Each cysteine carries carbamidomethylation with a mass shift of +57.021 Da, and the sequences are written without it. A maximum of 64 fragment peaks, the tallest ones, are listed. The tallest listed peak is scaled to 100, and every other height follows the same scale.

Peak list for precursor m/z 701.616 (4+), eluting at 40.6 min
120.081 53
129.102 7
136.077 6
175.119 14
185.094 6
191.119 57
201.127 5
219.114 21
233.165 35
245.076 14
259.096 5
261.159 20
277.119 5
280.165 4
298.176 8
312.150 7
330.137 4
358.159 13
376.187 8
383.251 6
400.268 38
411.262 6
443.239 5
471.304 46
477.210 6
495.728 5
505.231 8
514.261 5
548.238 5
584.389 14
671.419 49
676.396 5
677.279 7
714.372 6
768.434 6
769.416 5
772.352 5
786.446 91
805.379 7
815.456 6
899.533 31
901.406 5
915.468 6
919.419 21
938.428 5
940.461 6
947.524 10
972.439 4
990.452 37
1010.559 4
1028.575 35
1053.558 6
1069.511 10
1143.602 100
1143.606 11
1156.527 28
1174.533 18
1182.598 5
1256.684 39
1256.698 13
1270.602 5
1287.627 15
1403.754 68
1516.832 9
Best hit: AFEEAEKNAPSIIFIDELDSIAPKR
Certainty: 0.50
Other candidates: AFEEAEKNAPSIIFIDEIDSIAPKR, probability 0.50
Neutral mass: 2802.435 Da
Ions assigned (best match):
y10: 1143.602
y7: 786.446
y12: 1403.754
a2: 191.119
F immonium: 120.081
y6: 671.419
y4: 471.304
y11: 1256.684
y3: 400.268
b9: 990.452
y9: 1028.575
internal IF-CO: 233.165
y8: 899.533
b11-H2O: 1156.527
b2: 219.114
b8: 919.419
internal IF: 261.159
b11: 1174.533
b12: 1287.627
y5: 584.389
y1: 175.119
internal DE: 245.076
internal IDE: 358.159
y13: 1516.832
internal FID: 376.187
internal PSI: 298.176
internal FIDE: 505.231
b6: 677.279
b7: 805.379
y14^2+: 815.456
internal PS: 185.094
internal PSII: 411.262
y7-H2O: 768.434
b5: 548.238
b9^2+: 495.728
y7-NH3: 769.416
internal FE: 277.119
b8-H2O: 901.406
b12-NH3: 1270.602
y9-H2O: 1010.559
internal PSI-H2O: 280.165
b9-H2O: 972.439

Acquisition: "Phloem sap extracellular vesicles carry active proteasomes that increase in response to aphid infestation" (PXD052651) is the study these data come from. Species sampled: Cucumis melo var. momordica. The sample: material: phloem sap extracellular vesicles. The digest was prepared with trypsin. The instrument used was TripleTOF 5600.